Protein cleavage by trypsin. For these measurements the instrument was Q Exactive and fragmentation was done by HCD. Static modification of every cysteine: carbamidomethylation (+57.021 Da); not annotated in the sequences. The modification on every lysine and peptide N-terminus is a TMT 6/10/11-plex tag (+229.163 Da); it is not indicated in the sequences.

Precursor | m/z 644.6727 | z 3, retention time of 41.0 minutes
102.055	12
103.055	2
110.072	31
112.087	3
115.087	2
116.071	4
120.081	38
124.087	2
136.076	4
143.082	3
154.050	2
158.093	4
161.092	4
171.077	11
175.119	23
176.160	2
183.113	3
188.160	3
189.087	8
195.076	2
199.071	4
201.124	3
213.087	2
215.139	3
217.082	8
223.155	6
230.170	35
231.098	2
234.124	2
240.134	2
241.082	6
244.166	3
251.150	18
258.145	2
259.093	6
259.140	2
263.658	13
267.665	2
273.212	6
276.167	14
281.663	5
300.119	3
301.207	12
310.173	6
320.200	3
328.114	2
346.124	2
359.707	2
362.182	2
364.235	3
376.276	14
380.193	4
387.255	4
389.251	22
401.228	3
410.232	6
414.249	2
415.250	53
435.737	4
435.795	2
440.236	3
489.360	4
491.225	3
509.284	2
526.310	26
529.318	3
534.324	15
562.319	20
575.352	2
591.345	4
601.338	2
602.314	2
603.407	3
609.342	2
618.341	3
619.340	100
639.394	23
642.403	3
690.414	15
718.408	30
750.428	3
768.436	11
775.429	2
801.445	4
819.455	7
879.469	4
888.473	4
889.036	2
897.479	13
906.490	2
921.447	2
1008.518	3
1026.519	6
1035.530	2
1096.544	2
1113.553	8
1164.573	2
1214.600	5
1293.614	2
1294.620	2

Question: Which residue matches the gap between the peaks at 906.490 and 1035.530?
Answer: A difference of 129.040 is observed; it matches glutamate (E), residue mass 129.043.

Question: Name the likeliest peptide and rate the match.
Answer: ANFGVTSEEELHLTR
Match probability: 0.99

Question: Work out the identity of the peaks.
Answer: 175.12 [y1]; 276.17 [y2]; 389.25 [y3]; 526.31 [y4]; 263.66 [y4^2+]; 639.39 [y5]; 320.20 [y5^2+]; 768.44 [y6]; 897.48 [y7]; 1026.52 [y8]; 1113.55 [y9]; 1214.60 [y10]; 301.21 [b1]; 415.25 [b2]; 562.32 [b3]; 619.34 [b4]; 718.41 [b5]; 819.46 [b6]; 906.49 [b7]; 1035.53 [b8]; 1164.57 [b9]; 1293.61 [b10]; 158.09 [y1-NH3]; 259.14 [y2-NH3]; 509.28 [y4-NH3]; 750.43 [y6-H2O]; 879.47 [y7-H2O]; 440.24 [y7-H2O^2+]; 1008.52 [y8-H2O]; 602.31 [b4-NH3]; 801.45 [b6-H2O]; 888.47 [b7-H2O]; 273.21 [a1]; 387.26 [a2]; 534.32 [a3]; 591.35 [a4]; 690.41 [a5]; 161.09 [internal-TS-CO]; 171.08 [internal-TS-H2O]; 183.11 [internal-VT-H2O]; 189.09 [internal-TS]; 199.07 [internal-SE-H2O]; 201.12 [internal-VT]; 215.14 [internal-LT]; 217.08 [internal-SE]; 223.16 [internal-LH-CO]; 231.10 [internal-EE-CO]; 240.13 [internal-GVT-H2O]; 241.08 [internal-EE-H2O]; 251.15 [internal-LH]; 258.15 [internal-GVT]; 259.09 [internal-EE]; 328.11 [internal-SEE-H2O]; 346.12 [internal-SEE]; 362.18 [internal-ELH-H2O]; 364.24 [internal-LHL]; 380.19 [internal-ELH]; 102.06 [imm E]; 110.07 [imm H]; 112.09 [imm R-NH3]; 120.08 [imm F]; 230.17 [tag ion]; 1294.62 [b10 M+1]

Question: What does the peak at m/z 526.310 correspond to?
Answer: The ion at m/z 526.310 is y4, corresponding to the last 4 residues (HLTR), charge 1+.

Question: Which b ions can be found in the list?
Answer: b1, b2, b3, b4, b5, b6, b7, b8, b9 and b10.

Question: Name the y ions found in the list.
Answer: y1, y2, y3, y4, y5, y6, y7, y8, y9 and y10.